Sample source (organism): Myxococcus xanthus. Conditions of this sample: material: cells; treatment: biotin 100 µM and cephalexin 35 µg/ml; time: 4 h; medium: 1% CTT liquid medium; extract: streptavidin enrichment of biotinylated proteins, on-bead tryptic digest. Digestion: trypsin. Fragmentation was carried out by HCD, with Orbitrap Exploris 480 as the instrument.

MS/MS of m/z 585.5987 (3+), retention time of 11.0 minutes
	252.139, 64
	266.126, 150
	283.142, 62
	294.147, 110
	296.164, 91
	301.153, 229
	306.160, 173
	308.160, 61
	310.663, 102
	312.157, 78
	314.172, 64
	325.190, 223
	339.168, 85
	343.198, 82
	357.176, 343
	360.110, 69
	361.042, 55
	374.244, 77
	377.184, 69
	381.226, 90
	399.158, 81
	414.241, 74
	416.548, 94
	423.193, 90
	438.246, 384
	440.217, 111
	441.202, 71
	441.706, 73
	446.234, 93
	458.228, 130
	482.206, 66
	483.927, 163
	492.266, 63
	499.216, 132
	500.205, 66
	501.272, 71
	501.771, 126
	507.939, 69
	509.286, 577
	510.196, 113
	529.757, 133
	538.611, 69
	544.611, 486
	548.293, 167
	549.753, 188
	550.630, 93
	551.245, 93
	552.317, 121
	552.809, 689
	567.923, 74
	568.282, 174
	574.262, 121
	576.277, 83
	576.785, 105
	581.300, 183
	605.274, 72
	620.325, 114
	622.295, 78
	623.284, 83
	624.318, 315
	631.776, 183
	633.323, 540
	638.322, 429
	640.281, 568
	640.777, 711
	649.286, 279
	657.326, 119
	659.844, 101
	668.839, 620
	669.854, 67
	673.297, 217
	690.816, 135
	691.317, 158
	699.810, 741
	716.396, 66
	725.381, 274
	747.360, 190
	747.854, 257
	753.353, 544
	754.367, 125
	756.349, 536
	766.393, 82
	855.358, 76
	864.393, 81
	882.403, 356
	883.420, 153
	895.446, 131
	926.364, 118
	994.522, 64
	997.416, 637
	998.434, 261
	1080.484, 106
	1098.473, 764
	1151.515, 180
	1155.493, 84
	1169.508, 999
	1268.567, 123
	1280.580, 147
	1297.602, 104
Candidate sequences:
#1 DQLTQATDEDEAGHPK - 99%
Mods: none | Formula: C71H111N21O31 | Calculated mass: 1753.7755 Da | Precursor mass error: -0.7 ppm | Intensity explained: 54% | Backbone bonds with an ion: 12 of 15 | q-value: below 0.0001 | Source protein: Uncharacterized protein (MXAN_7134, Q1CWH6) | Protein positions: 197-212 | Organism: Myxococcus xanthus | Neutral mass: 1753.774 Da | Stretches of unproven order: D1-Q2, H14-K16
Annotated peaks: 1169.508 -> y11+, 1098.473 -> y10+, 699.810 -> y13++, 640.777 -> y12-NH3++, 997.416 -> y9+, 509.286 -> y5+, 640.281 -> b6-NH3+, 753.353 -> y7+, 756.349 -> y14++, 638.322 -> y6+, 438.246 -> y4+, 882.403 -> y8+, 357.176 -> b3+, 649.286 -> y12++, 301.153 -> internal TQA, 325.190 -> internal QLT-H2O, 747.360 -> y14-H2O++, 1151.515 -> y11-H2O+, 568.282 -> b5-H2O+, 691.317 -> y13-H2O++ 13C, 266.126 -> internal AGH, 690.816 -> y13-H2O++, 499.216 -> y9++, 458.228 -> b4+, 657.326 -> b6+, 620.325 -> y6-H2O+, 440.217 -> b4-H2O+, 310.663 -> y6-H2O++, 381.226 -> y3+, 339.168 -> b3-H2O+, 343.198 -> internal QLT, 864.393 -> y8-H2O+, 441.706 -> y8++, 441.202 -> b4-NH3+, 377.184 -> y7++, 492.266 -> y5-NH3+, 283.142 -> internal TQA-H2O